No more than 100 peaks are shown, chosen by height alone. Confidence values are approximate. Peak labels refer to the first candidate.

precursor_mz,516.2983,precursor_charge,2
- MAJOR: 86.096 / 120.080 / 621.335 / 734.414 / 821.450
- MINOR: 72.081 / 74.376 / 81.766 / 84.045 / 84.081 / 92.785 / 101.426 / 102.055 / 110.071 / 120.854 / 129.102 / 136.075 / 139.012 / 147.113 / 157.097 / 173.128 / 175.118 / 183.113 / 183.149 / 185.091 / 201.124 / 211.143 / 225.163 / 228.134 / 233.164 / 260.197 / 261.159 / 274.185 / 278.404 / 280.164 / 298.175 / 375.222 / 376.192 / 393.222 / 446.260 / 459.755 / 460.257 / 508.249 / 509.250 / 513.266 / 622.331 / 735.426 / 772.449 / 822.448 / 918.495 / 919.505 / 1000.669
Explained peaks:
- imm. L/I, 86.10
- imm. F, 120.08
- y7, 821.45
- y5, 621.34
- y6, 734.41
- internal PS, 185.09
- y7 iso1, 822.45
- y8, 918.50
- y3, 393.22
- y8^2, 459.76
- y4, 508.25
- y1, 175.12
- y8 iso1, 919.51
- internal PS-CO, 157.10
- a2, 183.15
- b3, 298.18
- b3-H2O, 280.16
- y8^2 iso1, 460.26
- internal SI-CO, 173.13
- y3-NH3, 376.19
- b2, 211.14
- internal SI, 201.12
- y4 iso1, 509.25
- internal SI-H2O, 183.11
Match: IPSIIDFAR
Certainty: 99%
Runners-up: n/a
Mods: none | Theoretical neutral mass: 1030.5811 Da | Precursor error: +0.9 ppm | Share of listed intensity explained: 73% | Backbone bonds with an ion: 7 of 8 | Observed mass: 1030.582 Da | Order taken from the database: F7-A8

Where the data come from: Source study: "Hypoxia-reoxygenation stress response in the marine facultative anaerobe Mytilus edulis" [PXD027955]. Derived from Mytilus edulis. The sample: material: digestive gland mitochondria; extract: phosphoprotein enrichment; treatment: hypoxia-reoxygenation (10 min anoxia, 15 min reoxygenation). Digestion: trypsin. The mass spectrometer used for acquisition was Q Exactive.